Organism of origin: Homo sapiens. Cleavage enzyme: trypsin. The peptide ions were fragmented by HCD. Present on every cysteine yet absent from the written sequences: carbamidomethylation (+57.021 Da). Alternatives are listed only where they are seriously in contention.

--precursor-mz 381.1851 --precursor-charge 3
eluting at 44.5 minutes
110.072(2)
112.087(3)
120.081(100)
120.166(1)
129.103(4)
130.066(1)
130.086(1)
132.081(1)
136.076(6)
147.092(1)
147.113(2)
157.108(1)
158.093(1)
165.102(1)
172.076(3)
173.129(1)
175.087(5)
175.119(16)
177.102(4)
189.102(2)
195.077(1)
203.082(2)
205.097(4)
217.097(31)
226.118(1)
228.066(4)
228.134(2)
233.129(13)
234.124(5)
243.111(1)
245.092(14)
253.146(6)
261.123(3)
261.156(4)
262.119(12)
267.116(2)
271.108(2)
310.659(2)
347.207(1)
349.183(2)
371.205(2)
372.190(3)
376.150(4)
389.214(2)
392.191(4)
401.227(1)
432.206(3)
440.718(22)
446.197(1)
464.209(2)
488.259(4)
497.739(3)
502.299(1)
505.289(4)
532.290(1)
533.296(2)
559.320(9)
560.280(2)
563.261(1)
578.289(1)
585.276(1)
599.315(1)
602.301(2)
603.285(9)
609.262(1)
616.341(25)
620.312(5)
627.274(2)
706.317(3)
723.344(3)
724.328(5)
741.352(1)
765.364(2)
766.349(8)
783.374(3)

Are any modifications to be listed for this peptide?
The answer is no.

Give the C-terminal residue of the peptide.
R, that is, arginine.

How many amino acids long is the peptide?
Number of residues: 9.

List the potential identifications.
- FNPYDSSRR	near certain, 99%

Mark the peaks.
y(1) at 175.119, y(4) at 505.289, y(4)++ at 253.146, y(5) at 620.312, y(5)++ at 310.659, y(6) at 783.374, y(6)++ at 392.191, y(7)++ at 440.718, y(8)++ at 497.739, b(2) at 262.119, y(1)-H2O at 157.108, y(1)-NH3 at 158.093, y(3)-NH3 at 401.227, y(4)-NH3 at 488.259, y(5)-H2O at 602.301, y(5)-NH3 at 603.285, y(6)-H2O at 765.364, y(6)-NH3 at 766.349, y(7)-NH3++ at 432.206, b(2)-NH3 at 245.092, a(2) at 234.124, int PY-CO at 233.129, int PY at 261.123, int PYD at 376.150, int DSSR at 446.197, int PYDSSR at 706.317, immonium R-NH3 at 112.087, immonium F at 120.081, immonium Y at 136.076

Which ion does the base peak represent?
m/z: 120.081 | Ion: immonium F | Description: the immonium ion of phenylalanine

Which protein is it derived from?
Msx2-interacting protein (SPEN, Q96T58), residues 1309 to 1317.